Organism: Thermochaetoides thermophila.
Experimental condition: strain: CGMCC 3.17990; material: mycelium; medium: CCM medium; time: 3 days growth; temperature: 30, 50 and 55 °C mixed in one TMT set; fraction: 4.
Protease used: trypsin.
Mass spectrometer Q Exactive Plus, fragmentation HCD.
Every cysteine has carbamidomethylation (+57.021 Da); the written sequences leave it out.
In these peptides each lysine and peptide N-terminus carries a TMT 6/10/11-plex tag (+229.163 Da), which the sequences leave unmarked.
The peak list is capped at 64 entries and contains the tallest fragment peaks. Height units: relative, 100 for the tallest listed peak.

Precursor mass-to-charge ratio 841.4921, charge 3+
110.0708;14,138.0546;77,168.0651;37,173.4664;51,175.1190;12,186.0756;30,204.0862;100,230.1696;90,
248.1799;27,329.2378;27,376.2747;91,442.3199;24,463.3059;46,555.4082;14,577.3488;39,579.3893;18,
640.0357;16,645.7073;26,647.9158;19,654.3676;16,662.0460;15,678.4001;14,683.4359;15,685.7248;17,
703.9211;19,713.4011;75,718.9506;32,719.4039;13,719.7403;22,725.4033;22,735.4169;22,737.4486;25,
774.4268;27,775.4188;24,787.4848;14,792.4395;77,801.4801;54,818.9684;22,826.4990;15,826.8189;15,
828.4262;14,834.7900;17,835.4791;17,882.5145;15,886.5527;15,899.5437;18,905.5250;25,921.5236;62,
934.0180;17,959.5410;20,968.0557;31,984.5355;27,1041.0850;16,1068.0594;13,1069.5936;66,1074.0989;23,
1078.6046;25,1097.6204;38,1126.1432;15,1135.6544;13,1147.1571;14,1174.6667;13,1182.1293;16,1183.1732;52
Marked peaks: 376.2747 = y1, 654.3676 = y3, 725.4033 = y4, 921.5236 = y6, 703.9211 = y8 2+, 818.9684 = y10 2+, 934.0180 = y12 2+, 984.5355 = y13 2+, 1041.0850 = y14 2+, 1097.6204 = y15 2+, 329.2378 = b1, 442.3199 = b2, 555.4082 = b3, 886.5527 = b6, 737.4486 = b9 2+, 801.4801 = b10 2+, 899.5437 = b12 2+, 1074.0989 = b15 2+, 835.4791 = prec-H2O 3+, 230.1696 = intact tag
ID: VLITTETEKQPVAYDK
Reliability: 99%
Mods: only the fixed ones
Chemical formula: C106[13C]12H195N22[15N]3O34
Calculated mass: 2521.4612 Da
Precursor error: -2.7 ppm
Backbone bonds with an ion: 11 of 15
Protein: Amine oxidase domain-containing protein (CTHT_0057670, G0SCL6)
Neutral mass: 2521.454 Da
Order not shown by the fragments: T5-E6, T7-E8, P11-V12, Y14-D15